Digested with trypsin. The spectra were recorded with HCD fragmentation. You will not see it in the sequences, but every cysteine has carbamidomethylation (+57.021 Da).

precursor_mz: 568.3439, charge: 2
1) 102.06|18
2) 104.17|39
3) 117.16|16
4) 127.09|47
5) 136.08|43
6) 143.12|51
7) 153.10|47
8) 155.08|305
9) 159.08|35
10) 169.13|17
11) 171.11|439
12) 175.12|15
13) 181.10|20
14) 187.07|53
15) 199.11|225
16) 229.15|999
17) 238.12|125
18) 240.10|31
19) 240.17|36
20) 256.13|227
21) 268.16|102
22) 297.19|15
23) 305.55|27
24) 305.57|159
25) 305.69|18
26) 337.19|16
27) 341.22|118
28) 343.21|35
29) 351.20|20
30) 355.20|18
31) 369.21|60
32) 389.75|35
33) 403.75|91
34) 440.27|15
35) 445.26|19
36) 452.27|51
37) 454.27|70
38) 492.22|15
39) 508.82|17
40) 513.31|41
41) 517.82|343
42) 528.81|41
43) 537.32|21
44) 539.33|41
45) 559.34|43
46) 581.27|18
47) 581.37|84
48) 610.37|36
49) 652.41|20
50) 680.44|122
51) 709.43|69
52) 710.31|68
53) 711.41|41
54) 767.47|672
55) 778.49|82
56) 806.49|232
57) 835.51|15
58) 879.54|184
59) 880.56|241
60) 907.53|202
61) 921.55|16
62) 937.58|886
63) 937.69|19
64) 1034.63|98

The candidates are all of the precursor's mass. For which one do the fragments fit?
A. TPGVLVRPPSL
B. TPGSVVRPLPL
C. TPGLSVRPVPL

Best fit: C
Matched b and y ions per candidate: 7 for A, 9 for B and 14 for C.

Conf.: 99%
Fragment matches: 229.15 (y2+), 581.37 (y5+), 680.44 (y6+), 767.47 (y7+), 880.56 (y8+), 937.58 (y9+), 1034.63 (y10+), 517.82 (y10++), 199.11 (b2+), 256.13 (b3+), 369.21 (b4+), 711.41 (b7+), 907.53 (b9+), 454.27 (b9++), 508.82 (y10-H2O++), 181.10 (b2-H2O+), 238.12 (b3-H2O+), 351.20 (b4-H2O+), 445.26 (b9-H2O++), 171.11 (a2+), 341.22 (a4+), 879.54 (a9+), 559.34 (precursor-H2O++), 127.09 (int. PG-CO), 155.08 (int. PG), 268.16 (int. PGL), 343.21 (int. SVR), 355.20 (int. PGLS), 610.37 (int. PGLSVR)